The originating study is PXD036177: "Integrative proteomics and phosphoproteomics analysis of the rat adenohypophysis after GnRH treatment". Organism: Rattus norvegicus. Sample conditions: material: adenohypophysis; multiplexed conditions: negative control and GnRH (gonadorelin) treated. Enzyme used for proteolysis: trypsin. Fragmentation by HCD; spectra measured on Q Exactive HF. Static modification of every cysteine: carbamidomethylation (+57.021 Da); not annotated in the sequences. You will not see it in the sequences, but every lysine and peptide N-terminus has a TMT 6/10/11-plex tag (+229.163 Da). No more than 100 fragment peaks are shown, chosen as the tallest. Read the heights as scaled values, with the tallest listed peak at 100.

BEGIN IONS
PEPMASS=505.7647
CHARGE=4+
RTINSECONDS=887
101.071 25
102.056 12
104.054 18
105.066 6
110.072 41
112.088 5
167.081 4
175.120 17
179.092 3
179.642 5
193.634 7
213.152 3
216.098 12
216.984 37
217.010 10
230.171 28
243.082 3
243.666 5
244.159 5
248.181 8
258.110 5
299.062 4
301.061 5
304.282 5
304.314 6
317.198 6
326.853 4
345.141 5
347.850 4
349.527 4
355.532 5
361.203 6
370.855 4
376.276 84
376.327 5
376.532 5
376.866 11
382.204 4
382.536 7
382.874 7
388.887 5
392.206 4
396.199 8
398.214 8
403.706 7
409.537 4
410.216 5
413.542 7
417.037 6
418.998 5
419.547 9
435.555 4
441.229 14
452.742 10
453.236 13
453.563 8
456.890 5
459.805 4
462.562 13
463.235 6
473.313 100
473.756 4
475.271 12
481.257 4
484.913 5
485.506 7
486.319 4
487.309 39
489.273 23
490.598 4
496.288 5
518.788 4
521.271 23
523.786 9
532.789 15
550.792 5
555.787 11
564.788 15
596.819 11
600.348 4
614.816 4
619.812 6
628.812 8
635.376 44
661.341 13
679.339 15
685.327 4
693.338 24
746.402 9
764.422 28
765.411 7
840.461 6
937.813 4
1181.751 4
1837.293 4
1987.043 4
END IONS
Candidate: RM[Oxidation]EELHSQEMQK
How sure: 99%
Chemical formula: C78[13C]8H144N22[15N]2O27S2
Precursor mass error: +0.7 ppm
Measured neutral mass: 2019.030 Da
Ions assigned: 376.28 y1, 635.38 y3, 764.42 y4, 396.20 b4^2+, 452.74 b5^2+, 521.27 b6^2+, 347.85 b6^3+, 564.79 b7^2+, 628.81 b8^2+, 419.55 b8^3+, 693.34 b9^2+, 462.56 b9^3+, 487.31 y2-17, 244.16 y2-17^2+, 746.40 y4-18, 481.26 y6-18^2+, 555.79 b7-18^2+, 619.81 b8-18^2+, 345.14 internal-SQE, 101.07 immonium Q, 102.06 immonium E, 104.05 immonium M, 110.07 immonium H, 112.09 immonium R-17, 230.17 intact tag